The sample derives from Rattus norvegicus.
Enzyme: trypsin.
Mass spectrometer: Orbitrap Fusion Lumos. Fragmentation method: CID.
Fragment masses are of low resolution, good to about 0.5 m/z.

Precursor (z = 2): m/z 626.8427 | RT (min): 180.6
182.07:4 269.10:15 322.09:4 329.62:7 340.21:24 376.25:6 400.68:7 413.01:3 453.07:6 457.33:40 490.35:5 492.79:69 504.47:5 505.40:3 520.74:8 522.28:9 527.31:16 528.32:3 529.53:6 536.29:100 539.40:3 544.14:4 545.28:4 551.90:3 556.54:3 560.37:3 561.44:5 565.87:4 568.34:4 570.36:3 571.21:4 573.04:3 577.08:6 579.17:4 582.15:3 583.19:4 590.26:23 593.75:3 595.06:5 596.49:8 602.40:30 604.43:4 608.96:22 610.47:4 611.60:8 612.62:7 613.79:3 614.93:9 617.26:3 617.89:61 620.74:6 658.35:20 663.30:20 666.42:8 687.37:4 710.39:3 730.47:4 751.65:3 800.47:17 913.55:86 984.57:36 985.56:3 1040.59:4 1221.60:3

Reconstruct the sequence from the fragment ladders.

In neutral form, the 2+ precursor at m/z 626.8427 has a mass of 1251.671 Da.

With water plus a proton (19.018) as the starting point, the y ladder from the C-terminus reads:
y1 182.07: +163.05 = Y
y2 269.10: +87.03 = S
y3 340.21: +71.11 = A
y(n) 663.30: +323.09 = a mass that would fit C(+57.02) + Y, or H + W
Remaining mass between the last y ion and MH+: 589.38 = an unassigned stretch

b series (read from the N-terminus; start 1.007, a proton):
b(n) 590.26: +589.25 = an unassigned stretch
b(n) 687.37: +97.11 = P
b(n) 800.47: +113.10 = L/I
b(n) 913.55: +113.08 = L/I
b(n) 984.57: +71.02 = A
Interval from the last b ion to the full peptide (MH+ less H2O): 250.10 = a mass that would fit H + L/I, or S + Y

From these steps alone: [589.25]PLLASY. L is written for L/I.

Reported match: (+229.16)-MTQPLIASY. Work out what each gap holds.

(+229.16)-MTQ weighs 589.310, for the gap of 589.25.
The whole peptide comes to 1251.674 Da, against 1251.671 measured.

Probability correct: 0.99
Marked peaks: 913.55 (b6) | 617.89 (prec-H2O++) | 984.57 (b7) | 340.21 (y3) | 590.26 (b3) | 663.30 (y6) | 800.47 (b5) | 269.10 (y2) | 322.09 (y3-H2O) | 687.37 (b4) | 182.07 (y1) | 985.56 (b7 iso1)